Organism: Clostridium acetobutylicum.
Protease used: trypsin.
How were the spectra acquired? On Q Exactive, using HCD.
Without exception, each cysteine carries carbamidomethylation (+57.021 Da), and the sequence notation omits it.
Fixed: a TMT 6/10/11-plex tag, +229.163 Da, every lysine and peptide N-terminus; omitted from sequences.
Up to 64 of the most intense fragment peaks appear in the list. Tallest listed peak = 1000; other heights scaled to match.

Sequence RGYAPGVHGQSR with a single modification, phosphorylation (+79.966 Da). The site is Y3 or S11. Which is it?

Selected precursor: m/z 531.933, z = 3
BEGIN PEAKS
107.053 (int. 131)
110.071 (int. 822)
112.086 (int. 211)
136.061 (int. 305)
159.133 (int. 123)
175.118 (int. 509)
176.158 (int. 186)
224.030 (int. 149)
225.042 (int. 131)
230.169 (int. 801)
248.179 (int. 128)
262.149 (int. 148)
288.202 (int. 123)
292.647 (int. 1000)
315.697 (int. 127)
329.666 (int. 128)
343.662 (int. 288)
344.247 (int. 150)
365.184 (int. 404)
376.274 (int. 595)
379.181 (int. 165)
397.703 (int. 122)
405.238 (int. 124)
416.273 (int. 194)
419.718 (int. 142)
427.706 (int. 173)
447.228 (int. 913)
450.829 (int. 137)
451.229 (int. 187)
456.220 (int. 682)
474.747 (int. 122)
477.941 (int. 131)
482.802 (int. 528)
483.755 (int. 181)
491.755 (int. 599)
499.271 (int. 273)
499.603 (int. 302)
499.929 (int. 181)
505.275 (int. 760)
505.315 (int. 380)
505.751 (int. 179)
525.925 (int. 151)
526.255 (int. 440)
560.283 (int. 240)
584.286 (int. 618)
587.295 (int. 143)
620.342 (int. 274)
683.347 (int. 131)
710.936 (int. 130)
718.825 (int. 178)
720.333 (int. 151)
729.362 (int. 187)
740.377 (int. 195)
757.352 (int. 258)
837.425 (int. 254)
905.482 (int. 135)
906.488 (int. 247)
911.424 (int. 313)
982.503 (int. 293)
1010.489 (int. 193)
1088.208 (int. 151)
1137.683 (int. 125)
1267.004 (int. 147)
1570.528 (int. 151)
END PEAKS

Site assignment: Y3 (RGY[+79.9663]APGVHGQSR). The evidence from y5^2 at 292.647, y4 at 447.228 and b6^2 at 456.220 fits Y3 and not S11.

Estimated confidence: near certain, 99%
Assigned peaks: imm. H = 110.071, imm. R-NH3 = 112.086, y1 = 175.118, intact tag = 230.169, y2 = 262.149, y5^2 = 292.647, b3^2 = 343.662, b4^2 = 379.181, b5^2 = 427.706, y4 = 447.228, b6^2 = 456.220, precursor-H3PO4^3 = 499.271, precursor-H3PO4^3 M+1 = 499.603, b7^2 = 505.751, precursor-H2O^3 = 525.925, precursor-NH3^3 = 526.255, y5 = 584.286, y6 = 683.347, a4 = 729.362, y7 = 740.377, b4 = 757.352, y8 = 837.425, b6 = 911.424, a7 = 982.503, b7 = 1010.489